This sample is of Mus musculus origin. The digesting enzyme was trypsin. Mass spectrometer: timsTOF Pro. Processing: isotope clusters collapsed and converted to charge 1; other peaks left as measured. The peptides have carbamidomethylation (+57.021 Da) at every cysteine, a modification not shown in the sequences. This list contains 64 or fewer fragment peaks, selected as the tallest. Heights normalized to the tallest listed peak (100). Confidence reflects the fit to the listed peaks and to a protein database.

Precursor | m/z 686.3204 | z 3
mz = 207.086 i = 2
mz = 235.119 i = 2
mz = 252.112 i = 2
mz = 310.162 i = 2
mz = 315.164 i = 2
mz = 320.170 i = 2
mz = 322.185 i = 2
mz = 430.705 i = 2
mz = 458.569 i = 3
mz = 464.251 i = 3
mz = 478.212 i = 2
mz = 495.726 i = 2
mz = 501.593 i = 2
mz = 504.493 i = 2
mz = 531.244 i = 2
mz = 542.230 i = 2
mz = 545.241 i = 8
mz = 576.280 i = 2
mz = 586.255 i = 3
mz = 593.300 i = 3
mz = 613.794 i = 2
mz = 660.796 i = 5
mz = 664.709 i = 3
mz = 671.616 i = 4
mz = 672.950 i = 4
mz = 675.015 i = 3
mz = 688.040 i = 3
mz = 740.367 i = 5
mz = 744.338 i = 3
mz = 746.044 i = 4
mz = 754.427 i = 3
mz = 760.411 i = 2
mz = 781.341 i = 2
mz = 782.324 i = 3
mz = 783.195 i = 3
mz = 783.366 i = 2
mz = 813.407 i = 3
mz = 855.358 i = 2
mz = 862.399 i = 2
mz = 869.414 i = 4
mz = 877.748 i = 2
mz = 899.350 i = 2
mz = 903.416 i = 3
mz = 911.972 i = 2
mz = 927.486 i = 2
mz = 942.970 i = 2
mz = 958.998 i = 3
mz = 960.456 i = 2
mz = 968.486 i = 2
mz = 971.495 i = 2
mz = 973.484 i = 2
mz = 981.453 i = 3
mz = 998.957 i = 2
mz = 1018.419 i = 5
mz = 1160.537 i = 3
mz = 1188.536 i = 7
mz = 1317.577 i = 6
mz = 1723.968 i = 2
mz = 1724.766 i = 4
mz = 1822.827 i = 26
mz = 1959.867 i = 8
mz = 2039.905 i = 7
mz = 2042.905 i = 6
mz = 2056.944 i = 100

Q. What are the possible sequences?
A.
#1 PHVLCHNCAVEFNFGQK (confidence 0.99)

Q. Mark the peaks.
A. 235.119 [b2]; 315.164 [y3-17]; 545.241 [b9^2]; 576.280 [y5-17]; 586.255 [b10-17^2]; 593.300 [y5]; 740.367 [y6]; 781.341 [b13-17^2]; 862.399 [y14^2]; 869.414 [y7]; 903.416 [y15-17^2]; 968.486 [y8]; 1018.419 [b8]; 1160.537 [a10]; 1188.536 [b10]; 1317.577 [b11]; 1822.827 [y15]; 1959.867 [y16]; 2056.944 [parent]

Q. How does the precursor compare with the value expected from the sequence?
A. The deviation from the calculated m/z of 686.3209 is -0.7 ppm.